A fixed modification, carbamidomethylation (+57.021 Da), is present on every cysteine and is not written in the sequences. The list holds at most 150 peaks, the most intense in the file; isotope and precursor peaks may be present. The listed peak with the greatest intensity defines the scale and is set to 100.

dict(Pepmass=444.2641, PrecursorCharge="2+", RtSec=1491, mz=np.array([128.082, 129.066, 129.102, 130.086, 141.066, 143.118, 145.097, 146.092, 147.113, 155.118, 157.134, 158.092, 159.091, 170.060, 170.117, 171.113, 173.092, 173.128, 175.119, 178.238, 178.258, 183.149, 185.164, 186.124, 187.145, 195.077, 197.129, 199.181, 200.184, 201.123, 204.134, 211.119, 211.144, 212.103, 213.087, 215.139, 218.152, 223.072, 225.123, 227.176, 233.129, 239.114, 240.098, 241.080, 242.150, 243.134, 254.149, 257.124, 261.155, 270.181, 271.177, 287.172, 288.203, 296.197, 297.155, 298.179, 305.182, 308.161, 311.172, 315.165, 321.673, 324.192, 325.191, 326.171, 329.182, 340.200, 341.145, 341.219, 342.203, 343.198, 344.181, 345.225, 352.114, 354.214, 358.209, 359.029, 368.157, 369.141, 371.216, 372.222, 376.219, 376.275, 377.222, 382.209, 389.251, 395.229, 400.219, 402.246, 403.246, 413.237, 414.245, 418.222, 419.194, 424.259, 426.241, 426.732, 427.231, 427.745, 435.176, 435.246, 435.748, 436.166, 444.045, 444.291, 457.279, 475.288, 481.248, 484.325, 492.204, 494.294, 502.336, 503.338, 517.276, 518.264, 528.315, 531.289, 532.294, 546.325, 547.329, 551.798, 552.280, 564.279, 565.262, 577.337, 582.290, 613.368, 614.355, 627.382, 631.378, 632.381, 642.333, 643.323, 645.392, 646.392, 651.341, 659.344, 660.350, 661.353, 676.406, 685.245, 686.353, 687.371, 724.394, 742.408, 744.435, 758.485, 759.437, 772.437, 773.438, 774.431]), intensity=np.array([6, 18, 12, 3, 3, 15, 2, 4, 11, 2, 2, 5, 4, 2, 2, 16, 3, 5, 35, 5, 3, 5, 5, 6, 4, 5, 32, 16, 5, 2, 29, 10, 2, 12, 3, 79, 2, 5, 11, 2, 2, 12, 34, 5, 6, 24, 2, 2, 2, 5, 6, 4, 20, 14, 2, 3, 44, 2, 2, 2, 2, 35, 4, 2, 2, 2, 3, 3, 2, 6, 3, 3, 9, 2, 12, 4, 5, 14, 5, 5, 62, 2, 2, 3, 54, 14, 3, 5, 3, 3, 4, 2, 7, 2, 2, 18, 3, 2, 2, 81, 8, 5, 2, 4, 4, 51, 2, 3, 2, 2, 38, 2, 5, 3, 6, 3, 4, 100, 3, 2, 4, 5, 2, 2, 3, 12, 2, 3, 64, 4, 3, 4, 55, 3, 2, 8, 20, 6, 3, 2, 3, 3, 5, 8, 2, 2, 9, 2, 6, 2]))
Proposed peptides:
1. ELVAVATGK - 0.99
Error: +1.4 ppm; Bonds covered: 7 of 8
Annotation: 147.113 = y1, 204.134 = y2, 305.182 = y3, 376.219 = y4, 475.288 = y5, 546.325 = y6, 645.392 = y7, 243.134 = b2, 342.203 = b3, 413.237 = b4, 129.102 = y1-H2O, 130.086 = y1-NH3, 186.124 = y2-H2O, 287.172 = y3-H2O, 358.209 = y4-H2O, 457.279 = y5-H2O, 528.315 = y6-H2O, 627.382 = y7-H2O, 225.123 = b2-H2O, 324.192 = b3-H2O, 395.229 = b4-H2O, 494.294 = b5-H2O, 215.139 = a2, 143.118 = internal-VA-CO, 145.097 = internal-AT-CO, 171.113 = internal-VA, 173.092 = internal-AT, 242.150 = internal-AVA, 270.181 = internal-VAV, 329.182 = internal-VATG, 341.219 = internal-VAVA, 343.198 = internal-AVAT, 377.222 = y4 iso1, 547.329 = y6 iso1, 646.392 = y7 iso1
Likely co-fragmented peptide: QQELTLR, charge 2, m/z 444.25; its peaks: 175.119 = y1, 257.124 = b2, 288.203 = y2, 389.251 = y3, 502.336 = y4, 631.378 = y5, 759.437 = y6

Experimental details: The specimen is from Moorella thermoacetica ATCC 39073. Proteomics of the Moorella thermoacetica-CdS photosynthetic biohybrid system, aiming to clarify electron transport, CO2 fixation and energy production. Sample details: strain: ATCC 39073. Protein cleavage by trypsin. Peptides were fragmented with HCD and the spectra were recorded on Orbitrap Fusion Lumos.